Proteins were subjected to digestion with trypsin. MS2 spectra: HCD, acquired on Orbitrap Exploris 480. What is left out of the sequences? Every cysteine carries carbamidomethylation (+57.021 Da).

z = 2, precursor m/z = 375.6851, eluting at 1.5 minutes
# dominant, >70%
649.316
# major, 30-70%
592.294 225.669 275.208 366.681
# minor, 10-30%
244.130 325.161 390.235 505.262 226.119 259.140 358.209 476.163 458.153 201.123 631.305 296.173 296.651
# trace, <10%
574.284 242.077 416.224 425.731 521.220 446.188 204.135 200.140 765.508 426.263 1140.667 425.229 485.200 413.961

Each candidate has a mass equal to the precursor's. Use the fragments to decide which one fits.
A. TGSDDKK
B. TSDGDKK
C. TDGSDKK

Option A, TGSDDKK. Number of matched b and y ions: 8 for A, 5 for B and 5 for C.

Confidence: firm, 99%
Fragment ions:
y6 649.316
y5 592.294
y2 275.208
precursor-H2O++ 366.681
y4-H2O++ 244.130
y6++ 325.161
y3 390.235
y4 505.262
b5 476.163
b5-H2O 458.153
y6-H2O 631.305
y5++ 296.651
y5-H2O 574.284
internal-SDDK 446.188